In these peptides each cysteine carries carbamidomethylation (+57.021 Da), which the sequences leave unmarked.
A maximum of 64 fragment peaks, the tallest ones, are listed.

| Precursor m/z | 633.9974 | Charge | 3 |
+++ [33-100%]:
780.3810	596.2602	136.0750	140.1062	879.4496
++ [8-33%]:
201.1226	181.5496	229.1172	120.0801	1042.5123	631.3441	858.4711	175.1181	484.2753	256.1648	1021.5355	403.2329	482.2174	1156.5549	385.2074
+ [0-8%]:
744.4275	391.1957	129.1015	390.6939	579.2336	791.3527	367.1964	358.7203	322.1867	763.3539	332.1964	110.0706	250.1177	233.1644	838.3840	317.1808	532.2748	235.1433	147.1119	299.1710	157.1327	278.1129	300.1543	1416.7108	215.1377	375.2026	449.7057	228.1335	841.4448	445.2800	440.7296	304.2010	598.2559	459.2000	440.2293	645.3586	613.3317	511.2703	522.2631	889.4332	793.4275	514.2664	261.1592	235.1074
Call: VEAK(prop)FINYVK(prop)NCFR (0.90)
Modified residues: propionylation on K4 and propionylation on K10
Theoretical neutral mass: 1898.9713 Da
Precursor mass error: -0.5 ppm
Matched intensity: 80%
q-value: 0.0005
From protein: Nucleophosmin (NPM1, P06748)
Location: 264-277
Observed mass: 1898.970 Da
Residues the ladder does not order: V1-E2
Peak assignments: 780.3810 is y5, 596.2602 is y4, 136.0750 is Y immonium, 879.4496 is y6, 201.1226 is a2, 229.1172 is b2, 120.0801 is F immonium, 1042.5123 is y7, 631.3441 is b5, 858.4711 is b7, 175.1181 is y1, 484.2753 is b4, 256.1648 is internal AK(prop), 1021.5355 is b8, 403.2329 is internal AK(prop)F, 482.2174 is y3, 1156.5549 is y8, 385.2074 is internal EAK(prop), 744.4275 is b6, 391.1957 is internal INY, 390.6939 is y5++, 579.2336 is y4-NH3, 367.1964 is internal EAK(prop)-H2O, 322.1867 is y2, 763.3539 is y5-NH3, 332.1964 is internal K(prop)F, 250.1177 is internal NY-CO, 233.1644 is internal FI-CO, 532.2748 is internal EAK(prop)F, 299.1710 is internal K(prop)N, 278.1129 is internal NY, 300.1543 is b3, 1416.7108 is y10, 375.2026 is internal FIN, 228.1335 is internal IN, 841.4448 is b7-NH3, 445.2800 is internal K(prop)FI, 440.7296 is y6++ isotope, 304.2010 is internal K(prop)F-CO, 459.2000 is internal K(prop)NC, 440.2293 is y6++, 613.3317 is b5-H2O, 511.2703 is b8++, 261.1592 is internal FI

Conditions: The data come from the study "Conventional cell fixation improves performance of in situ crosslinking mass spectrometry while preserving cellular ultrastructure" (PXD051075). The study covers Escherichia coli and Homo sapiens. For digestion, trypsin was used. The mass spectrometer used was Orbitrap Eclipse, with HCD as the fragmentation method.